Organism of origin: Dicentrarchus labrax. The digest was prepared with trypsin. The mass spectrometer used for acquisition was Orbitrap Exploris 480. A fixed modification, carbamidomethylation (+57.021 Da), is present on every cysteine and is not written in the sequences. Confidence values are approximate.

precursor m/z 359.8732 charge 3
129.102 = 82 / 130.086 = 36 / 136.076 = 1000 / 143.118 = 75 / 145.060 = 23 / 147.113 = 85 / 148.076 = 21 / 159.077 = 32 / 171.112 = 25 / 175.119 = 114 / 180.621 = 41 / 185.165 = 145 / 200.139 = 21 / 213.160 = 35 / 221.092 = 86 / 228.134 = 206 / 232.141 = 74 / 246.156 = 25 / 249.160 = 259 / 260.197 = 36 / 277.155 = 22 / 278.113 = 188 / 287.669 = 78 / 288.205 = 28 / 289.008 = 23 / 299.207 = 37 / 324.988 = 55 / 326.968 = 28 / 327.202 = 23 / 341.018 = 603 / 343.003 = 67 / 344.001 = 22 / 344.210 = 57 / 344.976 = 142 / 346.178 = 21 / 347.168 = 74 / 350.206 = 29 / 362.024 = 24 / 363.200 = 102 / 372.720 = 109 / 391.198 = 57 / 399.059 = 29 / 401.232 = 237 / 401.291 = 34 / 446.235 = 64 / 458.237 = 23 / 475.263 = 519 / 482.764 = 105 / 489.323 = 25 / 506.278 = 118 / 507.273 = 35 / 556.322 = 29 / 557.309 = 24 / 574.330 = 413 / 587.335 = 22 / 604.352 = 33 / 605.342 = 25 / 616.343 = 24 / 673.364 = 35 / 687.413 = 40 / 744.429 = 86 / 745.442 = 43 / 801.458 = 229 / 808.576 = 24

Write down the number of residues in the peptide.
Its length is 10 residues.

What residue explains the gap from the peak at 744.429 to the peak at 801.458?
Gap: 57.029 | Match: glycine (G) | Residue mass: 57.021

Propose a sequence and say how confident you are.
  LYGGLVDGRK, 0.99

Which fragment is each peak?
147.113 [y_1], 180.621 [y_3++], 475.263 [y_4], 574.330 [y_5], 287.669 [y_5++], 687.413 [y_6], 344.210 [y_6++], 744.429 [y_7], 372.720 [y_7++], 801.458 [y_8], 401.232 [y_8++], 482.764 [y_9++], 277.155 [b_2], 391.198 [b_4], 129.102 [y_1-H2O], 130.086 [y_1-NH3], 458.237 [y_4-NH3], 556.322 [y_5-H2O], 557.309 [y_5-NH3], 249.160 [a_2], 363.200 [a_4], 143.118 [internal-GL-CO], 171.112 [internal-GL], 185.165 [internal-LV-CO], 213.160 [internal-LV], 221.092 [internal-YG], 228.134 [internal-GGL], 278.113 [internal-YGG], 327.202 [internal-GGLV], 136.076 [imm. Y]

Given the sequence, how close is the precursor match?
Theoretical m/z = 359.8732, thus error = -0.1 ppm.